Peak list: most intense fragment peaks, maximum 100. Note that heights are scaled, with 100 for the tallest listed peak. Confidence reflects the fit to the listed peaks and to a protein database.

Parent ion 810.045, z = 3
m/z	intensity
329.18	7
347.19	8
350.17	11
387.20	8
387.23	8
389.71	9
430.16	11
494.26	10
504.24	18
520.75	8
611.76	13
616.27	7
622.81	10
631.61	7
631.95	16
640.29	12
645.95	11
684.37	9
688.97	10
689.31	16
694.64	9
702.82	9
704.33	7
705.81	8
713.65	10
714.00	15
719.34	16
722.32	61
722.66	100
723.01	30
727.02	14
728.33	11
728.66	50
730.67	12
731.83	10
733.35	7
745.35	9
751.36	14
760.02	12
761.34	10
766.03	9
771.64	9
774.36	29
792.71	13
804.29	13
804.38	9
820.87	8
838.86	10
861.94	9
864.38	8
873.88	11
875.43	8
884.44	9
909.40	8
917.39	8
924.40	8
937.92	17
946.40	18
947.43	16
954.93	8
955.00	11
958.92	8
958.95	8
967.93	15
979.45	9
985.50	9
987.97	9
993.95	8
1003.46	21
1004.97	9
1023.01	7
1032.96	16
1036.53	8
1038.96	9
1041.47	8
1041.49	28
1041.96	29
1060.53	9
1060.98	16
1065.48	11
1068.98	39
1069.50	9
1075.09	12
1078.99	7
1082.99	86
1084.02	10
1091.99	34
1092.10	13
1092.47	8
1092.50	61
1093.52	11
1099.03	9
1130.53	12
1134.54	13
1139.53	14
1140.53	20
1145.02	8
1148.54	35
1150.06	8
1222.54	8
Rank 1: YKPDEQPSLMPHHDASTFTIN [medium]
Neutral mass: 2427.113 Da
Explained peaks:
b19-H2O(2+): 1082.99
b19(2+) iso1: 1092.50
y19(2+): 1068.98
b20(2+): 1148.54
b19(2+): 1091.99
b9-NH3: 1041.49
b4: 504.24
b18-NH3(2+): 1032.96
b17(2+): 967.93
b20-H2O(2+): 1139.53
y4: 494.26
b6: 761.34
b17-H2O(2+): 958.92
b18(2+): 1041.47
y11-NH3: 1222.54
y3: 347.19
b9-H2O(2+): 520.75
y3-H2O: 329.18
y13-H2O(2+): 733.35

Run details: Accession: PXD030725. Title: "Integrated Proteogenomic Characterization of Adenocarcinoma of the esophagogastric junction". The sample was prepared from Homo sapiens. Sample conditions: material: esophagogastric junction tissue. The proteins had been digested by trypsin. The spectra were recorded on autoflex.